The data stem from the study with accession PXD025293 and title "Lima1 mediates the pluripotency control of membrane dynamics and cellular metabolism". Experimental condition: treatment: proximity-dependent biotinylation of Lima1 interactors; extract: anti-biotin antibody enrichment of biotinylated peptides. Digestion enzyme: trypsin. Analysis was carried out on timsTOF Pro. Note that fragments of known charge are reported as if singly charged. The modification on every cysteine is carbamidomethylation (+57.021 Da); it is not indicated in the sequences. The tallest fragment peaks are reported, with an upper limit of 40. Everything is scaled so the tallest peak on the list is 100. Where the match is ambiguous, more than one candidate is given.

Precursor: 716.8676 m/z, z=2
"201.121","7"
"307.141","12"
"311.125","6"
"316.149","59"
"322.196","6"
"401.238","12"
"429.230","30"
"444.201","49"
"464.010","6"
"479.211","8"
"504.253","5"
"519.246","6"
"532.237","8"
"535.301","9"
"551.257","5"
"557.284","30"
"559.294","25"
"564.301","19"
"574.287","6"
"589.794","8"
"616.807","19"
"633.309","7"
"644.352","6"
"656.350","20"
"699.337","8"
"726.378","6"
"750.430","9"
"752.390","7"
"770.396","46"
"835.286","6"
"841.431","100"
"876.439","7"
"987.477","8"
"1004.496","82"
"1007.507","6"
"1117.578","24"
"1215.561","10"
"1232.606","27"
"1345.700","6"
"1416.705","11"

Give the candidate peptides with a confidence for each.
SLDLYANVIHCK
Confidence: high, 99%

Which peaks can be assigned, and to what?
y2 307.141
y3 444.201
y4 557.284
y5 656.350
y6 770.396
y7 841.431
y8 1004.496
y9 1117.578
y9^2+ 559.294
y10 1232.606
y10^2+ 616.807
y11 1345.700
b2 201.121
b3 316.149
b4 429.230
b8 876.439
y8-17 987.477
b5-18 574.287
a4 401.238

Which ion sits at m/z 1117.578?
The peak at m/z 1117.578 belongs to y9, i.e. the last 9 residues (LYANVIHCK), charge 1+.